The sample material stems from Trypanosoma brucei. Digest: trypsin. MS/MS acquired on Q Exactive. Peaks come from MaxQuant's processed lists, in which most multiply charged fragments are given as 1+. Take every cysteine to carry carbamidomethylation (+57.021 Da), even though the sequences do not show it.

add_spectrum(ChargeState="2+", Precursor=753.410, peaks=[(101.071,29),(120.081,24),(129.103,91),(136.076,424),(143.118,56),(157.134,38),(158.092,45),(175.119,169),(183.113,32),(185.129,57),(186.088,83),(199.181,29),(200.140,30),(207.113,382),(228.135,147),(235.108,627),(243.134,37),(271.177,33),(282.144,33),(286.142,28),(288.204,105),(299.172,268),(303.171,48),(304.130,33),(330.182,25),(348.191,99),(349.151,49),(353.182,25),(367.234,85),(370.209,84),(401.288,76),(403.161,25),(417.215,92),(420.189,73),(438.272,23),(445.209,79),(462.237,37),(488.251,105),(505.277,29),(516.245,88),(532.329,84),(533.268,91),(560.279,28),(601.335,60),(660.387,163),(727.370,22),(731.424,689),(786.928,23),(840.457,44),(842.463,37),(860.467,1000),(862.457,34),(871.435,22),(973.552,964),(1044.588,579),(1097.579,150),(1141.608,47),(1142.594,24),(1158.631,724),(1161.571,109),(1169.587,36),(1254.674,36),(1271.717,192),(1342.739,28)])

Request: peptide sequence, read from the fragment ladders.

The 2+ precursor ion, m/z 753.410, has neutral mass 1504.805 Da.

y series | from C-terminus | start H2O + H+ (19.018):
y1 175.119: +156.101 = R
y2 288.204: +113.085 = L/I
y3 401.288: +113.084 = L/I
y4 532.329: +131.041 = M
y5 660.387: +128.058 = Q
y6 731.424: +71.037 = A
y7 860.467: +129.043 = E
y8 973.552: +113.085 = L/I
y9 1044.588: +71.036 = A
y10 1158.631: +114.043 = N
y11 1271.717: +113.086 = L/I
Difference between MH+ and the last y ion: 234.10 = a gap that could be A + Y, or F + S, or H + P

b-ion series, N-terminus onward, starting at 1.007 (a proton):
b2 235.108: +234.101 = a gap that could be A + Y, or F + S, or H + P
b3 348.191: +113.083 = L/I
b4 462.237: +114.046 = N
b5 533.268: +71.031 = A

So far the sequence reads <gap 234.101>LNALEAQMLLR, with masses in place of the unread parts. L stands for leucine or isoleucine, which have the same mass.

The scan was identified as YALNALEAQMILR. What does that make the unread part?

234.101 = YA (calculated 234.100)
Its calculated mass is 1504.807 Da, and the precursor gives 1504.805.

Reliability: 99%
What each peak is: y7 (860.47), y8 (973.55), y10 (1158.63), y6 (731.42), b2 (235.11), y9 (1044.59), immonium Y (136.08), a2 (207.11), int ALN (299.17), y11 (1271.72), y1 (175.12), y5 (660.39), int LN (228.14), y2 (288.20), b3 (348.19), b5 (533.27), b5-NH3 (516.25), int ALNA (370.21), y4 (532.33), int NA (186.09), b4-NH3 (445.21), y3 (401.29), int AL (185.13), y10-NH3 (1141.61), y1-NH3 (158.09), int AL-CO (157.13), b4 (462.24), y7-H2O (842.46), int LE (243.13), y2-NH3 (271.18), int LN-CO (200.14), immonium Q (101.07), a5 (505.28), b3-H2O (330.18)